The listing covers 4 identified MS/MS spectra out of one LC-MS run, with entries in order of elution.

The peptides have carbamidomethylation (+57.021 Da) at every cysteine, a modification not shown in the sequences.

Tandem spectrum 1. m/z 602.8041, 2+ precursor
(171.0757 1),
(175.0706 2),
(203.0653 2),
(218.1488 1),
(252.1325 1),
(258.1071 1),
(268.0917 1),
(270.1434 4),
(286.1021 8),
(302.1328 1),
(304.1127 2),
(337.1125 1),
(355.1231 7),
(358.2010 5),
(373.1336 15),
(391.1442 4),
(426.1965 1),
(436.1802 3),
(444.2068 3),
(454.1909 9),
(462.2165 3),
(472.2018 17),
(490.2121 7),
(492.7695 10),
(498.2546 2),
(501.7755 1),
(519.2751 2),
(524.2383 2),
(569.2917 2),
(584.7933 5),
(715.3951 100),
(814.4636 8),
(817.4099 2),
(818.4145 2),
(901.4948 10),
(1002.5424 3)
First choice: DSTSVPVTAEAK, probability 99%
Intensity explained: 82%
Peak labels:
(171.0757 1) <n/a>,
(175.0706 2) <a(2)+>,
(203.0653 2) <b(2)+>,
(218.1488 1) <y(2)+>,
(252.1325 1) <n/a>,
(258.1071 1) <n/a>,
(268.0917 1) <n/a>,
(270.1434 4) <n/a>,
(286.1021 8) <b(3)-H2O+>,
(302.1328 1) <internal TAE>,
(304.1127 2) <b(3)+>,
(337.1125 1) <n/a>,
(355.1231 7) <n/a>,
(358.2010 5) <y(7)++>,
(373.1336 15) <b(4)-H2O+>,
(391.1442 4) <b(4)+>,
(426.1965 1) <n/a>,
(436.1802 3) <n/a>,
(444.2068 3) <n/a>,
(454.1909 9) <n/a>,
(462.2165 3) <a(5)+>,
(472.2018 17) <b(5)-H2O+>,
(490.2121 7) <b(5)+>,
(492.7695 10) <y(10)-H2O++>,
(498.2546 2) <internal PVTAE>,
(501.7755 1) <y(10)++>,
(519.2751 2) <y(5)+>,
(524.2383 2) <n/a>,
(569.2917 2) <internal PVTAEA>,
(584.7933 5) <n/a>,
(715.3951 100) <y(7)+>,
(814.4636 8) <y(8)+>,
(817.4099 2) <n/a>,
(818.4145 2) <n/a>,
(901.4948 10) <y(9)+>,
(1002.5424 3) <y(10)+>

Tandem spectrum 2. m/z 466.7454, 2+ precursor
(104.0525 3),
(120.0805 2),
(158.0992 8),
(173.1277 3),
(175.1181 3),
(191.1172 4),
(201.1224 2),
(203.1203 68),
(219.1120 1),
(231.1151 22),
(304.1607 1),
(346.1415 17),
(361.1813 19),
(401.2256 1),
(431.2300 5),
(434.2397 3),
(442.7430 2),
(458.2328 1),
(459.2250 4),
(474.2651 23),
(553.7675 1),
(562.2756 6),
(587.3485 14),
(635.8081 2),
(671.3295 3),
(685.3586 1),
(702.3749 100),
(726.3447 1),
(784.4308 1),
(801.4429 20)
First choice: MVDILGER, probability 99%
Intensity explained: 88%
Peak labels:
(104.0525 3) <imm M>,
(120.0805 2) <n/a>,
(158.0992 8) <n/a>,
(173.1277 3) <n/a>,
(175.1181 3) <y(1)+>,
(191.1172 4) <n/a>,
(201.1224 2) <n/a>,
(203.1203 68) <a(2)+>,
(219.1120 1) <n/a>,
(231.1151 22) <b(2)+>,
(304.1607 1) <y(2)+>,
(346.1415 17) <b(3)+>,
(361.1813 19) <y(3)+>,
(401.2256 1) <y(7)++>,
(431.2300 5) <a(4)+>,
(434.2397 3) <n/a>,
(442.7430 2) <n/a>,
(458.2328 1) <prec-NH3++>,
(459.2250 4) <b(4)+>,
(474.2651 23) <y(4)+>,
(553.7675 1) <n/a>,
(562.2756 6) <n/a>,
(587.3485 14) <y(5)+>,
(635.8081 2) <n/a>,
(671.3295 3) <n/a>,
(685.3586 1) <n/a>,
(702.3749 100) <y(6)+>,
(726.3447 1) <n/a>,
(784.4308 1) <n/a>,
(801.4429 20) <y(7)+>

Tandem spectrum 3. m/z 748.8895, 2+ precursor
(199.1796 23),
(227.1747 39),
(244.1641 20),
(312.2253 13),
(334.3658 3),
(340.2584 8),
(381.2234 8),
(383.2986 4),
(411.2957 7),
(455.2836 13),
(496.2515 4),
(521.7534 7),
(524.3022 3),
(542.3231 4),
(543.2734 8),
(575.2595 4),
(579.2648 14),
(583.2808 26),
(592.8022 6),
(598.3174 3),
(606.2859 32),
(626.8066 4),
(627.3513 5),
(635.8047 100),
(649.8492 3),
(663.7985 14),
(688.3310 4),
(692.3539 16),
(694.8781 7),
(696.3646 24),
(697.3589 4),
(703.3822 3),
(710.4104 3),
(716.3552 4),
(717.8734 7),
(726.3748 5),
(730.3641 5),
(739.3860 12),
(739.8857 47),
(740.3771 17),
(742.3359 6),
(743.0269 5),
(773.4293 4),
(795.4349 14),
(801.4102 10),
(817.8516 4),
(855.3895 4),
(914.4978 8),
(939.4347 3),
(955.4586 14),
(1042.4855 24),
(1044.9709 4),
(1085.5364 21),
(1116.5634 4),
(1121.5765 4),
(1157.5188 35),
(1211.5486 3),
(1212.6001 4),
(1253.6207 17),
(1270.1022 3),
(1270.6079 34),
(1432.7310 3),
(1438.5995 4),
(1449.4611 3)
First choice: LLLDSCVISDHPK, probability 99%
Intensity explained: 70%
Peak labels:
(199.1796 23) <a(2)+>,
(227.1747 39) <b(2)+>,
(244.1641 20) <y(2)+>,
(312.2253 13) <n/a>,
(334.3658 3) <n/a>,
(340.2584 8) <b(3)+>,
(381.2234 8) <y(3)+>,
(383.2986 4) <n/a>,
(411.2957 7) <n/a>,
(455.2836 13) <b(4)+>,
(496.2515 4) <y(4)+>,
(521.7534 7) <y(9)++>,
(524.3022 3) <b(5)-H2O+>,
(542.3231 4) <b(5)+>,
(543.2734 8) <n/a>,
(575.2595 4) <n/a>,
(579.2648 14) <y(10)++>,
(583.2808 26) <y(5)+>,
(592.8022 6) <n/a>,
(598.3174 3) <n/a>,
(606.2859 32) <n/a>,
(626.8066 4) <y(11)-H2O++>,
(627.3513 5) <n/a>,
(635.8047 100) <y(11)++>,
(649.8492 3) <n/a>,
(663.7985 14) <n/a>,
(688.3310 4) <n/a>,
(692.3539 16) <y(12)++>,
(694.8781 7) <n/a>,
(696.3646 24) <y(6)+>,
(697.3589 4) <n/a>,
(703.3822 3) <n/a>,
(710.4104 3) <n/a>,
(716.3552 4) <n/a>,
(717.8734 7) <n/a>,
(726.3748 5) <n/a>,
(730.3641 5) <n/a>,
(739.3860 12) <n/a>,
(739.8857 47) <prec-H2O++>,
(740.3771 17) <prec-NH3++>,
(742.3359 6) <n/a>,
(743.0269 5) <n/a>,
(773.4293 4) <n/a>,
(795.4349 14) <y(7)+>,
(801.4102 10) <b(7)+>,
(817.8516 4) <n/a>,
(855.3895 4) <n/a>,
(914.4978 8) <b(8)+>,
(939.4347 3) <n/a>,
(955.4586 14) <y(8)+>,
(1042.4855 24) <y(9)+>,
(1044.9709 4) <n/a>,
(1085.5364 21) <n/a>,
(1116.5634 4) <b(10)+>,
(1121.5765 4) <n/a>,
(1157.5188 35) <y(10)+>,
(1211.5486 3) <n/a>,
(1212.6001 4) <n/a>,
(1253.6207 17) <b(11)+>,
(1270.1022 3) <n/a>,
(1270.6079 34) <y(11)+>,
(1432.7310 3) <n/a>,
(1438.5995 4) <n/a>,
(1449.4611 3) <n/a>

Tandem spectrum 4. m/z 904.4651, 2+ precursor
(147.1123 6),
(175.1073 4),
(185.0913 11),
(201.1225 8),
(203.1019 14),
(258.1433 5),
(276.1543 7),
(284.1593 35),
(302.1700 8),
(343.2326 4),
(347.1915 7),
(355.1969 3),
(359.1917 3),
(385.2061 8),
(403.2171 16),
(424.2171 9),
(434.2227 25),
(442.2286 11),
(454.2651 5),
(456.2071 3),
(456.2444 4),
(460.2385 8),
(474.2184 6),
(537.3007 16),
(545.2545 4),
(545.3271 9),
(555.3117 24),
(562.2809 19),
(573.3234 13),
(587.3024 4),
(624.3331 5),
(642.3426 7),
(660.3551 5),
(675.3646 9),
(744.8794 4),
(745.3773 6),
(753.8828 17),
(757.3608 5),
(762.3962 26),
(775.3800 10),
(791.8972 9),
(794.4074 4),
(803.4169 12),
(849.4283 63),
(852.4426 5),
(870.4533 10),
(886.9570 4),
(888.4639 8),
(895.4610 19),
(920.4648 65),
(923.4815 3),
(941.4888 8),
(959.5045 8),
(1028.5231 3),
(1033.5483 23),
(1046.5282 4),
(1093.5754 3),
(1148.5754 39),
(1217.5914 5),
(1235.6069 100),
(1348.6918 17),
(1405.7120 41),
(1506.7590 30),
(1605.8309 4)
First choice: TTVTGLSDLASSIQSAEK, probability 99%
Intensity explained: 90%
Peak labels:
(147.1123 6) <y(1)+>,
(175.1073 4) <a(2)+>,
(185.0913 11) <b(2)-H2O+>,
(201.1225 8) <internal TV>,
(203.1019 14) <b(2)+>,
(258.1433 5) <y(2)-H2O+>,
(276.1543 7) <y(2)+>,
(284.1593 35) <b(3)-H2O+>,
(302.1700 8) <b(3)+>,
(343.2326 4) <n/a>,
(347.1915 7) <y(3)+>,
(355.1969 3) <n/a>,
(359.1917 3) <internal TVTG>,
(385.2061 8) <b(4)-H2O+>,
(403.2171 16) <b(4)+>,
(424.2171 9) <n/a>,
(434.2227 25) <y(4)+>,
(442.2286 11) <b(5)-H2O+>,
(454.2651 5) <n/a>,
(456.2071 3) <n/a>,
(456.2444 4) <n/a>,
(460.2385 8) <b(5)+>,
(474.2184 6) <n/a>,
(537.3007 16) <n/a>,
(545.2545 4) <y(5)-NH3+>,
(545.3271 9) <a(6)+>,
(555.3117 24) <b(6)-H2O+>,
(562.2809 19) <y(5)+>,
(573.3234 13) <b(6)+>,
(587.3024 4) <n/a>,
(624.3331 5) <n/a>,
(642.3426 7) <b(7)-H2O+>,
(660.3551 5) <b(7)+>,
(675.3646 9) <y(6)+>,
(744.8794 4) <y(15)-H2O++>,
(745.3773 6) <y(15)-H2O++ 13C>,
(753.8828 17) <y(15)++>,
(757.3608 5) <n/a>,
(762.3962 26) <y(7)+>,
(775.3800 10) <b(8)+>,
(791.8972 9) <n/a>,
(794.4074 4) <y(16)-H2O++>,
(803.4169 12) <y(16)++>,
(849.4283 63) <y(8)+>,
(852.4426 5) <n/a>,
(870.4533 10) <b(9)-H2O+>,
(886.9570 4) <n/a>,
(888.4639 8) <b(9)+>,
(895.4610 19) <prec-H2O++>,
(920.4648 65) <y(9)+>,
(923.4815 3) <n/a>,
(941.4888 8) <b(10)-H2O+>,
(959.5045 8) <b(10)+>,
(1028.5231 3) <b(11)-H2O+>,
(1033.5483 23) <y(10)+>,
(1046.5282 4) <b(11)+>,
(1093.5754 3) <n/a>,
(1148.5754 39) <y(11)+>,
(1217.5914 5) <y(12)-H2O+>,
(1235.6069 100) <y(12)+>,
(1348.6918 17) <y(13)+>,
(1405.7120 41) <y(14)+>,
(1506.7590 30) <y(15)+>,
(1605.8309 4) <y(16)+>

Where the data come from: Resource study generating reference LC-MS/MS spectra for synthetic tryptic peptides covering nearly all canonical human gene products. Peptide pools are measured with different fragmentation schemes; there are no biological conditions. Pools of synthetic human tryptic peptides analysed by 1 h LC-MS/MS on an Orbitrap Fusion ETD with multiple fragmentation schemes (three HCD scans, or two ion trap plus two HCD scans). Experimental condition: run type: standard. Precursors were fragmented using HCD. Sample: chemically synthesised peptides.